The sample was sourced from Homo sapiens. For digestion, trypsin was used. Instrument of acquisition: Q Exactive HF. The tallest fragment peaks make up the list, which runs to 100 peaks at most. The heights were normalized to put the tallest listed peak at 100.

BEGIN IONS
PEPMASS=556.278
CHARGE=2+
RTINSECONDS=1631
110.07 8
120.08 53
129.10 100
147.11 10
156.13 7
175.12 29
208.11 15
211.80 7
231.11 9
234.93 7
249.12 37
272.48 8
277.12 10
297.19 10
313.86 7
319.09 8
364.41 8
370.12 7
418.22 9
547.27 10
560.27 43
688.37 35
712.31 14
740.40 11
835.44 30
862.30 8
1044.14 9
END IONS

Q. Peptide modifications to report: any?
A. None to report.

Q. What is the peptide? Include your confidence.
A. EFFKQQER
Confidence: good, 95%

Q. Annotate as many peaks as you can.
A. 175.12 y1, 560.27 y4, 688.37 y5, 835.44 y6, 418.22 y6^2, 277.12 b2, 249.12 a2, 547.27 precursor-H2O^2, 120.08 F immonium

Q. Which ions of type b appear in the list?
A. b2.

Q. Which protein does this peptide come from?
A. Drebrin (DBN1, Q16643), residues 292 to 299.

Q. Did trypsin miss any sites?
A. No cut occurred after K4, so the count is 1.

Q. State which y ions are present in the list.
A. y1, y4, y5 and y6.